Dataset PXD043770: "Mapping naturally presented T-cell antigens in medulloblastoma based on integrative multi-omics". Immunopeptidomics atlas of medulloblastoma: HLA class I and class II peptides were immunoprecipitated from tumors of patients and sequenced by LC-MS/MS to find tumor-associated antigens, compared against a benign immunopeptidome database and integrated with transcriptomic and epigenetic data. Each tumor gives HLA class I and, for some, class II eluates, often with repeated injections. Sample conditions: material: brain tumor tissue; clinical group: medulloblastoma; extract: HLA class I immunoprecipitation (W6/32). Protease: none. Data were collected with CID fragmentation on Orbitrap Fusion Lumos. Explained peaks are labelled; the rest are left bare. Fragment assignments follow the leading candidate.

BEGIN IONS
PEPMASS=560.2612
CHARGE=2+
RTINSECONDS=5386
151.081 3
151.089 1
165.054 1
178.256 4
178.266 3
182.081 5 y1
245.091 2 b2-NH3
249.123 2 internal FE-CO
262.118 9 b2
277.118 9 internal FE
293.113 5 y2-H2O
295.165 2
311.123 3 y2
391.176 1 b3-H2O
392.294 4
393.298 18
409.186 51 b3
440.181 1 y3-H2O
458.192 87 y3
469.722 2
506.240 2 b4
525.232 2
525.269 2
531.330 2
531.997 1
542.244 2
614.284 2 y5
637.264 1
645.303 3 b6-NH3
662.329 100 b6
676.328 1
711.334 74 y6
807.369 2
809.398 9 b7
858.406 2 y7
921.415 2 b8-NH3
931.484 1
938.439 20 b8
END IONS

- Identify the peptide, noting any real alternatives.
  NFFPGVFEY
Probability correct: 0.99

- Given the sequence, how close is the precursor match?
  m/z calculated: 560.2609. Resulting error: +0.5 ppm.

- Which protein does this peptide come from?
  Protein phosphatase Slingshot homolog 2 (SSH2, Q76I76), residues 346 to 354.

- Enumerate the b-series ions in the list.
  b2, b3, b4, b6, b7 and b8.

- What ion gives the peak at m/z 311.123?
  The annotation at m/z 311.123 is y2, which stands for the last 2 residues (EY), charge 1+.